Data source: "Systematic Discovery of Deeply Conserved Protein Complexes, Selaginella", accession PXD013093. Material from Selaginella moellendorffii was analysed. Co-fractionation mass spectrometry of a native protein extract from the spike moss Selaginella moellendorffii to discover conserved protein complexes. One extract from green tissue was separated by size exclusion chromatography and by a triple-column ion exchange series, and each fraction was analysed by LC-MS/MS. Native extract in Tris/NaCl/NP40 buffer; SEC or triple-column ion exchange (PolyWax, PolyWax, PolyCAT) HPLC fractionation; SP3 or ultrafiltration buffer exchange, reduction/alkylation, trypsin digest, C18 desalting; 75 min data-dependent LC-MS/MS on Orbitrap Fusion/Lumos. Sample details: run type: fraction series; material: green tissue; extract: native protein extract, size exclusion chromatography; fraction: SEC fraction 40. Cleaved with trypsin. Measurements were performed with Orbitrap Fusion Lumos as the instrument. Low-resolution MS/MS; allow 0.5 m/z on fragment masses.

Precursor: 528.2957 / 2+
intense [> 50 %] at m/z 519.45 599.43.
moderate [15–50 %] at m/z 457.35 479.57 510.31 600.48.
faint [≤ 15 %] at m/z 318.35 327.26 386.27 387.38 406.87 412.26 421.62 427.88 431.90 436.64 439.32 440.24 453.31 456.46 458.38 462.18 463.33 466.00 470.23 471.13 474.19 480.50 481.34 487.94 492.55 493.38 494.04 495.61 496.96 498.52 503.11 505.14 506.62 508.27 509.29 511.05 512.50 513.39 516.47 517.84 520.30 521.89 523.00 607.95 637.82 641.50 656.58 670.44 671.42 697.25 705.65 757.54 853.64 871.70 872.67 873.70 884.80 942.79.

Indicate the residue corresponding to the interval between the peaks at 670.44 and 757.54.
Taking the difference yields 87.10, in agreement with serine (S), residue mass 87.03.

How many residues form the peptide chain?
The peptide has 11 residues.

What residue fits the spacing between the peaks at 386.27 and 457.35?
A gap of 71.08 fits alanine (A), residue mass 71.04.

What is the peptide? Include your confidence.
LANSAPAINGK
ID confidence: 99%

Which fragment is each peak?
318.35: y3, 386.27: b4, 439.32: b5-H2O, 457.35: b5, 458.38: b5+i, 519.45: parent-H2O^2, 599.43: y6, 600.48: y6+i, 670.44: y7, 671.42: y7+i, 757.54: y8, 853.64: y9-H2O, 871.70: y9, 872.67: y9+i

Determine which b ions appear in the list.
b4 and b5.